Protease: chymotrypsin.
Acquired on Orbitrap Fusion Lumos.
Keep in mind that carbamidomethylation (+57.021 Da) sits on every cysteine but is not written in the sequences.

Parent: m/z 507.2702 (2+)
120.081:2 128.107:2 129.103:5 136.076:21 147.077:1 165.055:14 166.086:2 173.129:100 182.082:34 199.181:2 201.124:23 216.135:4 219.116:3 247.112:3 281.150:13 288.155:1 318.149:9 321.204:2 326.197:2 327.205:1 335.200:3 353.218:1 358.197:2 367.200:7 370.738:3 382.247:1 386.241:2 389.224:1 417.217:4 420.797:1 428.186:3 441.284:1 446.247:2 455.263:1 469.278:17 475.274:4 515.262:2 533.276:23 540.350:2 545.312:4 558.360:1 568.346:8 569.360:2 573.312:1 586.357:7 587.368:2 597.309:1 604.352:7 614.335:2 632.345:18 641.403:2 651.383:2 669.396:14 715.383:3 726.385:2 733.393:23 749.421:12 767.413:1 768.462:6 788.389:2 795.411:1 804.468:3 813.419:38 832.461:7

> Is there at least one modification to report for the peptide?
Yes, as follows: oxidation on M7.

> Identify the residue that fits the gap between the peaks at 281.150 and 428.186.
Observed 147.036, residue mass 147.035, matched to methionine (M) with oxidation.

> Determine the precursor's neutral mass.
Mass (neutral) 1012.526 Da, computed as (m/z − 1.00728) × 2.

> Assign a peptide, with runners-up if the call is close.
SISKGLM[Oxidation]VY
Posterior probability: 0.99
Competing matches: none in contention

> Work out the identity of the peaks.
136.076: Imm-Y, 173.129: a2, 182.082: y1, 201.124: b2, 216.135: int SK, 219.116: int M[Oxidation]V-CO, 247.112: int M[Oxidation]V, 281.150: y2, 288.155: b3, 318.149: int GLM[Oxidation], 358.197: b7-H2O++, 367.200: b7++, 386.241: int ISKG, 417.217: int GLM[Oxidation]V, 428.186: y3, 446.247: int KGLM[Oxidation], 455.263: b5-H2O, 475.274: precursor-CH4SO++, 558.360: a6, 568.346: b6-H2O, 586.357: b6, 669.396: b7-CH4SO, 715.383: b7-H2O, 726.385: y6, 733.393: b7, 749.421: y7-CH4SO, 768.462: b8-CH4SO, 795.411: y7-H2O, 804.468: a8, 813.419: y7, 832.461: b8

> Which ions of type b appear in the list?
b2, b3, b6, b7 and b8.